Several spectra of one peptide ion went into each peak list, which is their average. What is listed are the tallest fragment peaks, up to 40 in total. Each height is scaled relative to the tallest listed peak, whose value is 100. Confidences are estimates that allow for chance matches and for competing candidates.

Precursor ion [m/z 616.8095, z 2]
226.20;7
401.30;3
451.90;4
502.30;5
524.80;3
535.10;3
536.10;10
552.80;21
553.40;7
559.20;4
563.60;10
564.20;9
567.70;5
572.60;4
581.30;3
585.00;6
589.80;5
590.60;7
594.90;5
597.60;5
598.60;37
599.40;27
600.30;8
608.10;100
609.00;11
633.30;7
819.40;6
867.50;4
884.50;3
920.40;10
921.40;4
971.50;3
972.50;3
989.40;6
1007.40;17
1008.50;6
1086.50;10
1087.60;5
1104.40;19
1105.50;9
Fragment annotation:
b2: 226.20
y5-NH3: 502.30
y12^2: 552.80
y6-NH3: 559.20
b6: 600.30
p-H2O^2: 608.10
y7: 633.30
y9: 819.40
b10-NH3: 867.50
b10: 884.50
y10: 920.40
y10 isotope: 921.40
b11: 971.50
y11-H2O: 989.40
y11: 1007.40
y11 isotope: 1008.50
b12: 1086.50
b12 isotope: 1087.60
y12: 1104.40
y12 isotope: 1105.50
Putative peptide: KPSTGEGGGLSDK (secure)
Modified residues: none; Theoretical neutral mass: 1231.6044 Da; Explained intensity: 60%; Cleavages seen: 8 of 12; Protein match: CD99 antigen-like protein 2 (Cd99l2, Q8R1R5); Order taken from the database: G5-E6, G7-L10

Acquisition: Source organism: Rattus norvegicus. Fragmented using CID. Fragment masses are of low resolution, good to about 0.5 m/z.